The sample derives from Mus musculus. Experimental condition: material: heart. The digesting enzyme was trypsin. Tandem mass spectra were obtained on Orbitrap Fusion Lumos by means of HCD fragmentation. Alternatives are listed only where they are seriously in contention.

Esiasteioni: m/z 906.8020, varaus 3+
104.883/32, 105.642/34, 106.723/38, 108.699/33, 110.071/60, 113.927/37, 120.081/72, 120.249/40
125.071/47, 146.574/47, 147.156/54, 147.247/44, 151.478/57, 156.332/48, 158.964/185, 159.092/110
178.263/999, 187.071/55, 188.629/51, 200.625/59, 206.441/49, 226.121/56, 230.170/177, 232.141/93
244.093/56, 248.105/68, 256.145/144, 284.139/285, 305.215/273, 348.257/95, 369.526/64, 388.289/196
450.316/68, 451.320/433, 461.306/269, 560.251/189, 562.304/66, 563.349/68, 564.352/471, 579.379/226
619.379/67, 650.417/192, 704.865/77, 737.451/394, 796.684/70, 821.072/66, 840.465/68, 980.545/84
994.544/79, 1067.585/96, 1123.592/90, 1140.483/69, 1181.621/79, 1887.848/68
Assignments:
m/z 120.081: immonium F
m/z 159.092: immonium W
m/z 305.215: whole tag
m/z 451.320: y1
m/z 560.251: internal PWFE
m/z 562.304: b6^2+
m/z 564.352: b2
m/z 579.379: y2
m/z 650.417: y3
m/z 704.865: b9^2+
m/z 737.451: y4
m/z 980.545: y6
m/z 994.544: b5
m/z 1067.585: y7
m/z 1123.592: b6
m/z 1181.621: y8
Sequence: MK(tmtpro)PWFEVGEENSGWSAQK(tmtpro) (prob. 99%)
Chemical formula: C111[13C]14H186N26[15N]4O35S
Calculated monoisotopic mass: 2717.3769 Da
Precursor mass error: +2.7 ppm
Bonds covered: 11 of 17
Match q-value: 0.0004
From protein: General vesicular transport factor p115 (Uso1, Q9Z1Z0)
Observed mass: 2717.384 Da